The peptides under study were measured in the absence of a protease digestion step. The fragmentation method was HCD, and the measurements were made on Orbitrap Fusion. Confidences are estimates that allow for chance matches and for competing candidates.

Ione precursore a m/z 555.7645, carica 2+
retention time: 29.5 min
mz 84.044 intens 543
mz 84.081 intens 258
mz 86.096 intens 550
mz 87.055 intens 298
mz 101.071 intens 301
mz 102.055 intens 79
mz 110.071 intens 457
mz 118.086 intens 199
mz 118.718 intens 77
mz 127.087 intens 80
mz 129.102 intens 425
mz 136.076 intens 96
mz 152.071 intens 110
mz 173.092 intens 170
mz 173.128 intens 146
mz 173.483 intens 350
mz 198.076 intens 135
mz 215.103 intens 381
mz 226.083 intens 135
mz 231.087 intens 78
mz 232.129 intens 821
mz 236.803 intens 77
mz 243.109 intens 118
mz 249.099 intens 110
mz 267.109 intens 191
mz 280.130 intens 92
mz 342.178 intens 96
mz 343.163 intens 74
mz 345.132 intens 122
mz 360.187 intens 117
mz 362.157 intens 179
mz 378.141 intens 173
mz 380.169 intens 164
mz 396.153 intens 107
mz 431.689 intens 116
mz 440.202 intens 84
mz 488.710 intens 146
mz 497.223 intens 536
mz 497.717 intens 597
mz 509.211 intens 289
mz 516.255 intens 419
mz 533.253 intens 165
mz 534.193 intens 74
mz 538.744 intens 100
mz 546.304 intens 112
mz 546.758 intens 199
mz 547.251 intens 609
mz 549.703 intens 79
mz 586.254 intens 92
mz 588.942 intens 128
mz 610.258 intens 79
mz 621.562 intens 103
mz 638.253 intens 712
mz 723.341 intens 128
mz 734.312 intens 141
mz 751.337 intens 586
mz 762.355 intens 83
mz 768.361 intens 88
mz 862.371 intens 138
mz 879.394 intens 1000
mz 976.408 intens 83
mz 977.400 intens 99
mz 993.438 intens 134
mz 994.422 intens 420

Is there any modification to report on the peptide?
No modifications to list.

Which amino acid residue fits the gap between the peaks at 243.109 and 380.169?
Difference 137.060, in line with histidine (H) (residue mass 137.059).

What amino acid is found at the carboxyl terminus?
Valine, symbol V.

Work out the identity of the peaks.
y1 at 118.086, y2 at 232.129, y3 at 360.187, b2 at 243.109, b3 at 380.169, b4 at 509.211, b5 at 638.253, b6 at 751.337, b7 at 879.394, b7^2 at 440.202, b8 at 993.438, b8^2 at 497.223, y2-NH3 at 215.103, y3-H2O at 342.178, y3-NH3 at 343.163, b2-NH3 at 226.083, b3-H2O at 362.157, b6-NH3 at 734.312, b7-NH3 at 862.371, b7-NH3^2 at 431.689, b8-NH3 at 976.408, b8-NH3^2 at 488.710, a1 at 87.055, a5 at 610.258, a6 at 723.341, precursor-H2O^2 at 546.758, precursor-NH3^2 at 547.251, int HE-H2O at 249.099, int HE at 267.109, int HEE-H2O at 378.141, int HEE at 396.153, imm E-H2O at 84.044, imm L/I at 86.096, imm Q at 101.071, imm E at 102.055, imm H at 110.071

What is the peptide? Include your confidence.
NQHEELQNV
Probability: 0.99

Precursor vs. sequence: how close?
Expected m/z 555.7624; deviation +3.9 ppm.

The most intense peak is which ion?
m/z 879.394 is assigned as b7, that is, the first 7 residues (NQHEELQ), charge 1+.